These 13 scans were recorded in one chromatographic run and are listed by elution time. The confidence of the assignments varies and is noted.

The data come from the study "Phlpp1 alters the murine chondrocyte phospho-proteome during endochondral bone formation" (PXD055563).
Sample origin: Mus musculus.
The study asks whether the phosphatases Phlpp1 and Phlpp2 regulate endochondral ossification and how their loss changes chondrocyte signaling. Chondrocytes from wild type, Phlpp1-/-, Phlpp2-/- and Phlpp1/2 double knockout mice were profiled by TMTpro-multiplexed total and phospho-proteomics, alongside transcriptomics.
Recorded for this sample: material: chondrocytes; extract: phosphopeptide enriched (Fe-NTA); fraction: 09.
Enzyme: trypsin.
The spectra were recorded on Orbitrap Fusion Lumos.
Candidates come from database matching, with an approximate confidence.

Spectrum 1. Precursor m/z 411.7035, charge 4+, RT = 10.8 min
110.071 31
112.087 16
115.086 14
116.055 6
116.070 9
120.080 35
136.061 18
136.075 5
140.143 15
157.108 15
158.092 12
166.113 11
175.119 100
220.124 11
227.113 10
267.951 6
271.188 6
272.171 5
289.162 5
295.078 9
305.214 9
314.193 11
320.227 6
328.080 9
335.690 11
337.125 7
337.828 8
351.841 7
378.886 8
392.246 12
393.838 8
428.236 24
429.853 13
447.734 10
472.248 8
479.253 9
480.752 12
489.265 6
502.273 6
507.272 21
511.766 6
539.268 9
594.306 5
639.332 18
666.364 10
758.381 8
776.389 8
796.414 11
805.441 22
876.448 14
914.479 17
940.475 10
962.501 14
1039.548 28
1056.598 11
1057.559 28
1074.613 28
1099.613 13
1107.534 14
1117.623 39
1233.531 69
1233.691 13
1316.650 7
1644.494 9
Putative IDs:
1. (tmtpro)-SDSRGS(ph)PQGGRR, probability 98%
Molecular formula: C55[13C]7H108N23[15N]2O25P
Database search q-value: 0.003
Protein's organism: Mus musculus
Ions assigned: immonium R-NH3 112.087 | y1-H2O 157.108 | y1-NH3 158.092 | y2^2 166.113 | y1 175.119 | whole tag 305.214 | y2-NH3 314.193 | y6^2 335.690 | b1 392.246 | y4-NH3 428.236 | b2-H2O 489.265 | b2 507.272 | b3 594.306 | y8-H3PO4 796.414 | b6-H3PO4 876.448 | y10-H3PO4 1039.548

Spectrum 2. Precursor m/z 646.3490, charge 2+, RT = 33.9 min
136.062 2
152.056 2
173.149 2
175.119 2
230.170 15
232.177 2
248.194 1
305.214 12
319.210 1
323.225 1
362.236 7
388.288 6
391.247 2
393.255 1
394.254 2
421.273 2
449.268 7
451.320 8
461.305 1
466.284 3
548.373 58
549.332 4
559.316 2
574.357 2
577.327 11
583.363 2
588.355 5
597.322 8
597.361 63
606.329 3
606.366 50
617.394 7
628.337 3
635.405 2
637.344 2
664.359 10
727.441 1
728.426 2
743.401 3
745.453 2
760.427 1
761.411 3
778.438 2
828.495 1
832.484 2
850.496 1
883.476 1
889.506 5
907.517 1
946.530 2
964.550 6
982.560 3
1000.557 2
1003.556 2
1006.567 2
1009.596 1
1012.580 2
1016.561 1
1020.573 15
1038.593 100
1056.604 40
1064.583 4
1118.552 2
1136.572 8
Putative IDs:
1. (tmtpro)-GSGGT(ph)PK(tmtpro), probability 90%
Molecular formula: C40[13C]14H93N10[15N]4O19P
Protein's organism: Mus musculus
Ions assigned: whole tag 305.214 | b1 362.236 | a2 421.273 | b2 449.268 | y1 451.320 | y2 548.373 | prec-H3PO4^2 597.361 | prec-H2O^2 637.344 | b6-H3PO4 743.401 | y5-H3PO4 745.453 | y6-H3PO4 832.484

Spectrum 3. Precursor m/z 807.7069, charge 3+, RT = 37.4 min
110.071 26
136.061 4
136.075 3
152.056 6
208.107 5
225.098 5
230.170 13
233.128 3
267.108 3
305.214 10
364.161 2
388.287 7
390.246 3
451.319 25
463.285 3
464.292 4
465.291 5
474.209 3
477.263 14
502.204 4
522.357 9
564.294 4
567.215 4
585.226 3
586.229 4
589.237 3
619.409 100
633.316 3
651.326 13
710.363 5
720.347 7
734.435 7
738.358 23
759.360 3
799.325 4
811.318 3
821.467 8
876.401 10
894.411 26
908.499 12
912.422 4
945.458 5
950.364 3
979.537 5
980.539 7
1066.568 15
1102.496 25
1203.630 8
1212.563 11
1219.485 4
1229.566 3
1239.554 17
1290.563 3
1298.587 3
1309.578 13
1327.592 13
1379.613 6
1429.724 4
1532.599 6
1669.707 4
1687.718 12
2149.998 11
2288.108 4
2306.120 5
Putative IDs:
1. (tmtpro)-GDSSSSS(ph)PEHSASSDPAK(tmtpro), probability 85%
2. (tmtpro)-GDSSSS(ph)SPEHSASSDPAK(tmtpro), probability 10%
The fragments leave the site open.
Molecular formula: C83[13C]14H156N23[15N]4O42P
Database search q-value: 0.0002
Protein's organism: Mus musculus
Ions assigned (top candidate): immonium H 110.071 | int. HS 225.098 | int. EH 267.108 | whole tag 305.214 | int. PEH 364.161 | y1 451.319 | b2 477.263 | y2 522.357 | b3 564.294 | y3 619.409 | b4-H2O 633.316 | b4 651.326 | a5 710.363 | b5-H2O 720.347 | y4 734.435 | b5 738.358 | y5 821.467 | b7-H3PO4 894.411 | y6 908.499 | y7 979.537 | y8 1066.568 | y9 1203.630 | y11 1429.724

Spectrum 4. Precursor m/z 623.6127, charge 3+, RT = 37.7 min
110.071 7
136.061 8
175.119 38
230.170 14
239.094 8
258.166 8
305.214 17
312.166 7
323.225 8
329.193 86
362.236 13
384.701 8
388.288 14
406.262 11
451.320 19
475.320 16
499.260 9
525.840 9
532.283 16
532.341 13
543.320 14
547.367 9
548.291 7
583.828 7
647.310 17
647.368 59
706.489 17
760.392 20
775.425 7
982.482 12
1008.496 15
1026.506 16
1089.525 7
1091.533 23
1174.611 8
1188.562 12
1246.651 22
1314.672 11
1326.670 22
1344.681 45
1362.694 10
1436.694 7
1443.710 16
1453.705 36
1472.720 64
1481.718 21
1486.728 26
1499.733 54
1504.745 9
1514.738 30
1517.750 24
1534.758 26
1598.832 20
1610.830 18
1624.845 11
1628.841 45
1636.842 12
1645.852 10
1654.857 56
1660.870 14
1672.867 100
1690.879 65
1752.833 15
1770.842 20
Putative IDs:
1. (tmtpro)-GLGDQS(ph)SSRTS(ph)PGR, probability 40%
2. (tmtpro)-GLGDQSSS(ph)RTS(ph)PGR, probability 25%
3. (tmtpro)-GLGDQSS(ph)SRTS(ph)PGR, probability 20%
The fragments leave the site open.
Protein's organism: Mus musculus
Ions assigned (top candidate): y1 175.119 | whole tag 305.214 | y3-NH3 312.166 | y3 329.193 | b1 362.236 | b2 475.320 | y5-H3PO4 499.260 | b3 532.341 | b4 647.368 | b5 775.425 | b9-H3PO4 1174.611

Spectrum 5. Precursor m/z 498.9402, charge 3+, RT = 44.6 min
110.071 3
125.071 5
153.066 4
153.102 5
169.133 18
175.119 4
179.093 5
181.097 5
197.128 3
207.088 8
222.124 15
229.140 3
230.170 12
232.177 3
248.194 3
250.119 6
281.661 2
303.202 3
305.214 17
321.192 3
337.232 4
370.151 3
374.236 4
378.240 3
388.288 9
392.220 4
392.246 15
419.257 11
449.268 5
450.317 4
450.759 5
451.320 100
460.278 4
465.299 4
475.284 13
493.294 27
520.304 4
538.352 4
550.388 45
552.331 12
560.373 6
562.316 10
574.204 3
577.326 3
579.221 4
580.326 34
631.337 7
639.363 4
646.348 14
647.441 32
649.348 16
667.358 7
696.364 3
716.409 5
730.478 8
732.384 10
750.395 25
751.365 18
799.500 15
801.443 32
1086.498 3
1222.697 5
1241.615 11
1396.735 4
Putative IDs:
1. (tmtpro)-STSST(ph)PVK(tmtpro), probability 95%
Molecular formula: C49[13C]14H110N11[15N]4O23P
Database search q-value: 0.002
Protein's organism: Mus musculus
Ions assigned: int. PV-CO 169.133 | int. PV 197.128 | whole tag 305.214 | b1 392.246 | y1 451.320 | a2 465.299 | b2-H2O 475.284 | b2 493.294 | y2 550.388 | a3 552.331 | b3-H2O 562.316 | b3 580.326 | a4 639.363 | y3 647.441 | b4-H2O 649.348 | b4 667.358 | y4-H3PO4 730.478 | b5-H3PO4 750.395

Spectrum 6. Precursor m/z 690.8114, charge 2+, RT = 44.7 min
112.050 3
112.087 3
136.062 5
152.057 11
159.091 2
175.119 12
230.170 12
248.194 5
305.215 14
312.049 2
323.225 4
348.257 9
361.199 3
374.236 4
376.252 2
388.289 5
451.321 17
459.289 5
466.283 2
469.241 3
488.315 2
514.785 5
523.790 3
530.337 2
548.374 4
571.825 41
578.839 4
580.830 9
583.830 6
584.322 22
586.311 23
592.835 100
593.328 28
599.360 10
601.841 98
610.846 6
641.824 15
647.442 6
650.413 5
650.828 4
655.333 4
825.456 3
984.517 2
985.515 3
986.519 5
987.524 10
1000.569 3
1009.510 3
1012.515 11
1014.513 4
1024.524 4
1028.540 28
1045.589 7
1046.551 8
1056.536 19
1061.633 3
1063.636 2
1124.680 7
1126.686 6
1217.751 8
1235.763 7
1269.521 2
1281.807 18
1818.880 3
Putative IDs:
1. (tmtpro)-S(ph)RS(ph)PQWR, probability 90%
Molecular formula: C47[13C]7H88N16[15N]2O20P2
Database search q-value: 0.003
Protein's organism: Mus musculus
Ions assigned: immonium R-NH3 112.087 | immonium W 159.091 | y1 175.119 | whole tag 305.215 | y2 361.199 | b2-H3PO4 530.337 | y4 586.311 | prec-H3PO4^2 641.824 | y5-H3PO4 655.333

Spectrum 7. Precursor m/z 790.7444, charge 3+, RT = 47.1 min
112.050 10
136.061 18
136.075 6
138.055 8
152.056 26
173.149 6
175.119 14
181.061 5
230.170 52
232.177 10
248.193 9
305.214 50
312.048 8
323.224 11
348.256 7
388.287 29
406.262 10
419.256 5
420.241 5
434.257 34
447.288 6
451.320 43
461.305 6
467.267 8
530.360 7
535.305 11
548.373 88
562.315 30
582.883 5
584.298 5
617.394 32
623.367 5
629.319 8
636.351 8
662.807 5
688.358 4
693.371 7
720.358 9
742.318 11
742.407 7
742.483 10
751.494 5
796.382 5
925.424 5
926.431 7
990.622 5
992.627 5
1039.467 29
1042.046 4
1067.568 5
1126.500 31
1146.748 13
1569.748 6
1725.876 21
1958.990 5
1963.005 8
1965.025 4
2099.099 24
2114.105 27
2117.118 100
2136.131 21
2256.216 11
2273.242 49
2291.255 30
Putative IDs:
1. (tmtpro)-ETTC(cam)ENSPK(tmtpro)S(ph)PK(tmtpro), probability 98%
Molecular formula: C79[13C]21H168N19[15N]6O35PS
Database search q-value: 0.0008
Protein's organism: Mus musculus
Ions assigned: whole tag 305.214 | a1 406.262 | b1 434.257 | y1 451.320 | y2-H2O 530.360 | b2 535.305 | y2 548.373 | y3-H3PO4 617.394 | b3 636.351 | b4 796.382 | b5 925.424 | b6 1039.467 | b7 1126.500 | y5-H3PO4 1146.748

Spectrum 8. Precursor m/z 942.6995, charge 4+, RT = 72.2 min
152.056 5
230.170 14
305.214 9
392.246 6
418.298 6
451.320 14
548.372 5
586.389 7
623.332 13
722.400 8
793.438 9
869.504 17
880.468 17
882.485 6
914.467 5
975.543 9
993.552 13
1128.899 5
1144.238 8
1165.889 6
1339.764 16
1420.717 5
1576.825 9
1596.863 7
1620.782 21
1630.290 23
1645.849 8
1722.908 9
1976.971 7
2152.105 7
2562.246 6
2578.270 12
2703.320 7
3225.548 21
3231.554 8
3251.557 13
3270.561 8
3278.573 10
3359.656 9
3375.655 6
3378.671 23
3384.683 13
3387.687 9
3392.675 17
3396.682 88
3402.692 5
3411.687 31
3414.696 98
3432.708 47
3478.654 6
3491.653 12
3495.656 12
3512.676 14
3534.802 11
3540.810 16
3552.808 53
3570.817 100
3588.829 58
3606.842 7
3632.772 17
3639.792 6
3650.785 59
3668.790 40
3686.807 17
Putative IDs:
1. (tmtpro)-SSGSVASLPQSDRS(ph)SSSS(ph)QESLNRPFSSK(tmtpro), probability 15%
2. (tmtpro)-SSGSVASLPQSDRS(ph)SS(ph)SSQESLNRPFSSK(tmtpro), probability 15%
3. (tmtpro)-SSGSVASLPQSDRS(ph)S(ph)SSSQESLNRPFSSK(tmtpro), probability 10%
4. (tmtpro)-SSGSVASLPQSDRS(ph)SSS(ph)SQESLNRPFSSK(tmtpro), probability 10%
The fragments leave the site open.
Ions assigned (top candidate): whole tag 305.214 | b1 392.246 | y1 451.320 | b4 623.332 | b5 722.400 | b6 793.438 | y5 869.504 | b7 880.468 | b8-H2O 975.543 | b8 993.552 | y9 1339.764 | b12 1420.717 | b13 1576.825 | y11 1596.863 | b14-H3PO4 1645.849 | y28-H3PO4 3278.573

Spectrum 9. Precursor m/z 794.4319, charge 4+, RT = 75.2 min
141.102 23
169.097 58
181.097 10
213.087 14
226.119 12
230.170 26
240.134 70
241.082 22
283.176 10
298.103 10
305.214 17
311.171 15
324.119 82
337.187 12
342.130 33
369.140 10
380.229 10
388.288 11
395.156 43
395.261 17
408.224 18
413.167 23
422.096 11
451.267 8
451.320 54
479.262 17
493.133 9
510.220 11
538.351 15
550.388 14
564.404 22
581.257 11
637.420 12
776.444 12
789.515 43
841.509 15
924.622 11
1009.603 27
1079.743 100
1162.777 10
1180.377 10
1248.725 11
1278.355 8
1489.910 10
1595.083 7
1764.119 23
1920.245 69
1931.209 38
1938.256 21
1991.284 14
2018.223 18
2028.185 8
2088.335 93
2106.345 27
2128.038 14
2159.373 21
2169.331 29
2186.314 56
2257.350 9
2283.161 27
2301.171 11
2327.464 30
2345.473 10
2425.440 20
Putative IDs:
1. (ac)-S(ph)ETAPAAPAAPAPVEK(tmtpro)T(ph)PVK(tmtpro)K(tmtpro), probability 95%
Molecular formula: C118[13C]21H233N27[15N]6O45P2
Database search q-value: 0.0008
Protein's organism: Mus musculus
Ions assigned: int. AP-CO 141.102 | int. AP 169.097 | int. APA 240.134 | b2-H3PO4 241.082 | whole tag 305.214 | int. APAA 311.171 | int. PAAP 337.187 | b3-H3PO4 342.130 | int. PAAPA 408.224 | b4-H3PO4 413.167 | b3-H2O 422.096 | y1 451.320 | int. PAAPAA 479.262 | b4-H2O 493.133 | b5-H3PO4 510.220 | b6-H3PO4 581.257 | y4 1079.743 | y5-H3PO4 1162.777 | y6-H3PO4 1595.083 | y9-H3PO4 1920.245 | y10-H3PO4 1991.284 | y9 2018.223 | y11-H3PO4 2088.335 | y12-H3PO4 2159.373 | y11 2186.314 | y12 2257.350 | y14-H3PO4 2327.464 | y14 2425.440

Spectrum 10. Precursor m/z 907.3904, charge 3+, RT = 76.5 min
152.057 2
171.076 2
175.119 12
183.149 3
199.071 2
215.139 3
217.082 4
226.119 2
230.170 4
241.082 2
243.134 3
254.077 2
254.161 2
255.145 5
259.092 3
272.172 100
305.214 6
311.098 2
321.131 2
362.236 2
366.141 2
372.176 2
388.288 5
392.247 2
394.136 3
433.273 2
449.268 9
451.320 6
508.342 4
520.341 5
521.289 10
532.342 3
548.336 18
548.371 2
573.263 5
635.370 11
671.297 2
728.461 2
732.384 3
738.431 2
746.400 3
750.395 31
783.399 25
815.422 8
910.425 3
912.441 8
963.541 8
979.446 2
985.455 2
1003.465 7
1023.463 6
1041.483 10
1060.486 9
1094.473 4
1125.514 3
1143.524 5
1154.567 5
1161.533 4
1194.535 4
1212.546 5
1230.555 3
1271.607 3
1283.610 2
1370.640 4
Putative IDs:
1. (tmtpro)-GSVSDC(cam)S(ph)DGTSELEEPLGEDPR, probability 85%
2. (tmtpro)-GSVSDC(cam)SDGT(ph)SELEEPLGEDPR, probability 10%
The fragments leave the site open.
Molecular formula: C100[13C]7H172N27[15N]2O49PS
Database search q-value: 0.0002
Protein's organism: Mus musculus
Ions assigned (top candidate): y1 175.119 | int. SE-H2O 199.071 | int. EL-CO 215.139 | int. SE 217.082 | int. EE-H2O 241.082 | int. EL 243.134 | y2-H2O 254.161 | y2-NH3 255.145 | int. EE 259.092 | y2 272.172 | whole tag 305.214 | b1 362.236 | int. ELE 372.176 | b2 449.268 | a3 520.341 | b3 548.336 | y5 573.263 | b4 635.370 | b5-H2O 732.384 | b5 750.395 | y7 783.399 | b6 910.425 | y8 912.441 | b7-H3PO4 979.446 | y9 1041.483 | b8-H3PO4 1094.473 | y10 1154.567 | y11 1283.610 | y12 1370.640

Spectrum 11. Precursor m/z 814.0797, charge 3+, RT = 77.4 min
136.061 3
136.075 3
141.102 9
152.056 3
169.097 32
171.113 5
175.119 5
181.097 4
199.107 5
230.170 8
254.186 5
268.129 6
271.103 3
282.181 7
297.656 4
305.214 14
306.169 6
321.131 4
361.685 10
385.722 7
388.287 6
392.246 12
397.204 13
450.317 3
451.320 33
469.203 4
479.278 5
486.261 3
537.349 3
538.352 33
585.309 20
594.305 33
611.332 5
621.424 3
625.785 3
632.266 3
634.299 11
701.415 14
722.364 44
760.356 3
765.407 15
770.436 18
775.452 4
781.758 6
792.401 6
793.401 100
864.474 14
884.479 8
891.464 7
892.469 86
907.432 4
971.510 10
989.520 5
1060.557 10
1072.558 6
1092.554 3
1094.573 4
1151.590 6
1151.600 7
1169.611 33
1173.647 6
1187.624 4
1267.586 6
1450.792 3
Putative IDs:
1. (tmtpro)-SSDQAVPAIPTSNS(ph)YSK(tmtpro), probability 98%
Molecular formula: C90[13C]14H169N22[15N]4O38P
Protein's organism: Mus musculus
Ions assigned: immonium Y 136.075 | int. PA-CO 141.102 | int. PA 169.097 | int. AV 171.113 | int. PT-H2O 181.097 | int. PT 199.107 | int. PAI 282.181 | whole tag 305.214 | y4-H3PO4^2 385.722 | b1 392.246 | y1 451.320 | b2 479.278 | y6-H3PO4^2 486.261 | y2 538.352 | y8-H3PO4^2 585.309 | b3 594.305 | y8-NH3^2 625.785 | y8^2 634.299 | y3 701.415 | b4 722.364 | a5 765.407 | y4-H3PO4 770.436 | b5 793.401 | a6 864.474 | y5-H3PO4 884.479 | b6 892.469 | b7-H2O 971.510 | b7 989.520 | b8 1060.557 | y7-H3PO4 1072.558 | y8-H3PO4 1169.611 | b9 1173.647 | y8 1267.586 | y11-H3PO4 1450.792

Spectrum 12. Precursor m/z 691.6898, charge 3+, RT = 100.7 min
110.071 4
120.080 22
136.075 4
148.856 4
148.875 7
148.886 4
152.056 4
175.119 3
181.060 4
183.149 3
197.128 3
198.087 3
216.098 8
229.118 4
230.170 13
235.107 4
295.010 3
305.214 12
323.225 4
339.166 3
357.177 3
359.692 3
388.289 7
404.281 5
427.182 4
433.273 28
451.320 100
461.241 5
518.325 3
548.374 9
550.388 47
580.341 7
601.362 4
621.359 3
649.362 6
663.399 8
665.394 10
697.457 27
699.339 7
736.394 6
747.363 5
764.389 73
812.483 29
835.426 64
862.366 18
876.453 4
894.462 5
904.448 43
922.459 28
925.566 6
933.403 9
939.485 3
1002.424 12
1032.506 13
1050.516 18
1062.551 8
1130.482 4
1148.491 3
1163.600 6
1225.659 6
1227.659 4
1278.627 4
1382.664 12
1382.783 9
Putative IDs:
1. (tmtpro)-QFS(ph)DASQLDFVK(tmtpro), probability 99%
Molecular formula: C78[13C]14H144N17[15N]4O30P
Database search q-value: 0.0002
Protein's organism: Mus musculus
Ions assigned: immonium F 120.080 | int. SQ-H2O 198.087 | int. SQ 216.098 | int. LD 229.118 | whole tag 305.214 | int. QLD 357.177 | b1 433.273 | y1 451.320 | y2 550.388 | b2 580.341 | b3-H3PO4 649.362 | y3 697.457 | y10^2 747.363 | b4-H3PO4 764.389 | y4 812.483 | b5-H3PO4 835.426 | b4 862.366 | b6-H3PO4 922.459 | y5 925.566 | b5 933.403 | b6-H2O 1002.424 | b7-H3PO4 1050.516 | b7-H2O 1130.482 | b7 1148.491 | b8-H3PO4 1163.600 | b9-H3PO4 1278.627

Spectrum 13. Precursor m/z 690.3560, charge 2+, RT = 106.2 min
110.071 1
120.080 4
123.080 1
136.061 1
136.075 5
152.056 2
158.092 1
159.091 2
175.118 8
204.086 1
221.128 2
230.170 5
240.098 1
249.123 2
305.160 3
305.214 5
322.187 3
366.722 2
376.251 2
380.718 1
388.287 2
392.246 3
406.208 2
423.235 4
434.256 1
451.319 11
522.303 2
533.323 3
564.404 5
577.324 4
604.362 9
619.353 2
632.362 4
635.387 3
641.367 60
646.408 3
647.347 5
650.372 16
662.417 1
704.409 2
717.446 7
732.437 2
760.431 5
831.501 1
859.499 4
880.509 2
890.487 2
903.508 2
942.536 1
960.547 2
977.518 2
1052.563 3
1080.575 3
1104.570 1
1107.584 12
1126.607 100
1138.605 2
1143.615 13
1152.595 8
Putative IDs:
1. (tmtpro)-SWS(ph)LVTFR, probability 99%
Molecular formula: C55[13C]7H96N13[15N]2O18P
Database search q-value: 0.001
Protein's organism: Mus musculus
Ions assigned: immonium F 120.080 | y1-NH3 158.092 | immonium W 159.091 | y1 175.118 | y2-NH3 305.160 | whole tag 305.214 | y2 322.187 | b1 392.246 | y3-NH3 406.208 | y3 423.235 | y4 522.303 | y5 635.387 | prec-H3PO4^2 641.367 | b3-H3PO4 647.347 | y6-H3PO4 704.409 | b4-H3PO4 760.431 | b5-H3PO4 859.499 | y7-H3PO4 890.487 | b6-H3PO4 960.547